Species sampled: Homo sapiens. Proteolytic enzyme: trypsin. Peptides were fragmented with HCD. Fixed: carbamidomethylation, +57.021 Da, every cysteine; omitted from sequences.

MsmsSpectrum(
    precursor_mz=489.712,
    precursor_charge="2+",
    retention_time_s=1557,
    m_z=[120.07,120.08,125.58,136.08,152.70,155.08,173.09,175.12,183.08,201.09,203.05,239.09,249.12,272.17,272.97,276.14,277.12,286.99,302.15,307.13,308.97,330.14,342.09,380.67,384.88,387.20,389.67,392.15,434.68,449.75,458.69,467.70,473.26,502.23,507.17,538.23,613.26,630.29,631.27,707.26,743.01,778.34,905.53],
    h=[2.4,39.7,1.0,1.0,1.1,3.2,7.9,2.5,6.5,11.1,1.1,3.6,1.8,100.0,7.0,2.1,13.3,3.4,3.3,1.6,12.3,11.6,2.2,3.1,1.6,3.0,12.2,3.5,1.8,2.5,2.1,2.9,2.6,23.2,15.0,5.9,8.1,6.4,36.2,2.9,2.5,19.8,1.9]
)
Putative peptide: EAFQ(deam)DDPR
Match confidence: near certain, 99%
Calculated monoisotopic mass: 977.4090 Da
Matched intensity: 81%
Source protein: Cullin-5 (CUL5, Q93034)
Taxon: Homo sapiens
Peak identities:
imm F 120.08
a2 173.09
y1 175.12
b2-H2O 183.08
b2 201.09
internal FQ(deam)-CO 249.12
y2 272.17
internal FQ(deam) 277.12
y5-H2O(2+) 307.13
b3-H2O 330.14
y6-H2O(2+) 380.67
y3 387.20
y6(2+) 389.67
internal FQ(deam)D 392.15
y4 502.23
internal FQ(deam)DD 507.17
y5-H2O 613.26
y5 631.27
b6 707.26
y6 778.34